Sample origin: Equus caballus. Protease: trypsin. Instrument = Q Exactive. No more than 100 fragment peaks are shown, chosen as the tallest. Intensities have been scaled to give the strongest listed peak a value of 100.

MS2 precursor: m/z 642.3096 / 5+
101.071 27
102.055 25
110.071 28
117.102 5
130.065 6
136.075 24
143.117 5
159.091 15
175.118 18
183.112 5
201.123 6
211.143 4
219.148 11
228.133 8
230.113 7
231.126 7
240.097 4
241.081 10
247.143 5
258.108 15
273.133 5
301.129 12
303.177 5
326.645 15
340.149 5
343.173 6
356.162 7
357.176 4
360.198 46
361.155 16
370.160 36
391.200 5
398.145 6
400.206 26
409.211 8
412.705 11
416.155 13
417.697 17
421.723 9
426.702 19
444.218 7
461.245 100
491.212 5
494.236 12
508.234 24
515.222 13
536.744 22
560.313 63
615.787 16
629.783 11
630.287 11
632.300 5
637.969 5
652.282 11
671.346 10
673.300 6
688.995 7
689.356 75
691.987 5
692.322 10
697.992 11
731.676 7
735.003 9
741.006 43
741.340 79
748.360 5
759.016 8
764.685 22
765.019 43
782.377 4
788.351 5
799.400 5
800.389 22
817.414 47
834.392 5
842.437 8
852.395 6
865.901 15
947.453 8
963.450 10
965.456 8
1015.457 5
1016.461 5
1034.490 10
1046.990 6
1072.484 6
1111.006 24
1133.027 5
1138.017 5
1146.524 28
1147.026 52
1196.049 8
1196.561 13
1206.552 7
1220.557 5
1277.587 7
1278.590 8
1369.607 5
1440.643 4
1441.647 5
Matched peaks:
175.118: y1
303.177: y2
360.198: y3
461.245: y4
231.126: y4++
560.313: y5
689.356: y6
817.414: y7
409.211: y7++
301.129: b2
416.155: b3
515.222: b4
652.282: b5
326.645: b5++
370.160: b6++
852.395: b7
426.702: b7++
1015.457: b8
508.234: b8++
1072.484: b9
536.744: b9++
629.783: b10++
673.300: b11++
865.901: b14++
697.992: b17+++
1111.006: b18++
741.006: b18+++
1146.524: b19++
764.685: b19+++
1196.049: b20++
343.173: y3-NH3
444.218: y4-NH3
671.346: y6-H2O
799.400: y7-H2O
800.389: y7-NH3
400.206: y7-H2O++
398.145: b3-H2O
361.155: b6-H2O++
834.392: b7-H2O
417.697: b7-H2O++
1138.017: b19-NH3++
273.133: a2
183.112: int SL-H2O
201.123: int SL
228.133: int VQ
230.113: int QT
240.097: int QE-H2O
258.108: int QE
357.176: int VQE
491.212: int PTYE
101.071: imm(Q)
102.055: imm(E)
110.071: imm(H)
136.075: imm(Y)
159.091: imm(W)
630.287: b10++ iso1
741.340: b18+++ iso1
765.019: b19+++ iso1
1016.461: b8 iso1
1147.026: b19++ iso1
1196.561: b20++ iso1
Best match: HYDVHSLYGWSQTRPTYEAVQEVTGQR, probability 99%
PTMs: none; Formula: C142H207N41O45; Theoretical neutral mass: 3206.5170 Da; Precursor error: -1.7 ppm; Explained intensity: 81%; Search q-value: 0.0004; Observed mass: 3206.512 Da